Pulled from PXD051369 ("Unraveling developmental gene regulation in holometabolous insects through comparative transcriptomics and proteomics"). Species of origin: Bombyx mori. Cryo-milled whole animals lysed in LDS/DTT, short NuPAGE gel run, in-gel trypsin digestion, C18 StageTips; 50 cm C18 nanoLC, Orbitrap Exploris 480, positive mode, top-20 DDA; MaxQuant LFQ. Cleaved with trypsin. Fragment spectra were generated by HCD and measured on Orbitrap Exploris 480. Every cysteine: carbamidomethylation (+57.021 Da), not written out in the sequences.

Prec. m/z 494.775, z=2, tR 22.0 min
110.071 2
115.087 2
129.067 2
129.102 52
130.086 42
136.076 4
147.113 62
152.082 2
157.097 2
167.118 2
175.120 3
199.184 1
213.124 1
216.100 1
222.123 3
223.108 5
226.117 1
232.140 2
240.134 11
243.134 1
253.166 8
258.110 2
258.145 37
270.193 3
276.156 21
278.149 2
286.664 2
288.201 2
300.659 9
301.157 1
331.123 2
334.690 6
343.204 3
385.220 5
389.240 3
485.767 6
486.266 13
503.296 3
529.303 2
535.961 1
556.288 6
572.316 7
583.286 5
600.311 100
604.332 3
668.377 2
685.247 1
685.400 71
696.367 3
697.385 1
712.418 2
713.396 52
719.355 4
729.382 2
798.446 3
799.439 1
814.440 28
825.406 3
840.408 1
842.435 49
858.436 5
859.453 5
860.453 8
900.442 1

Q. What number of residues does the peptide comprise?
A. It contains 8 residues.

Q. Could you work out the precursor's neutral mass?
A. From (m/z − 1.00728) × 2 we get 987.535 Da.

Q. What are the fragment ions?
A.
y1 +K	147.113
y2 +E	276.156
y3 +I	389.240
y5 +TN	604.332
y6 +D	719.355
b2 +IR	270.193
b3 +D	385.220
b4 +T	486.266
b5 +N	600.311
b5++	300.659
b6 +I	713.396
b7 +E	842.435
y1-H2O	129.102
y1-NH3	130.086
y2-H2O	258.145
y7-NH3	858.436
b2-NH3	253.166
b5-NH3	583.286
b6-NH3	696.367
b7-NH3	825.406
a5	572.316
a6	685.400
a7	814.440
precursor-H2O++	485.767
internal TN	216.100
internal IE	243.134
internal DTN	331.123

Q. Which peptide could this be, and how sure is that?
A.
- IRDTNIEK - 0.99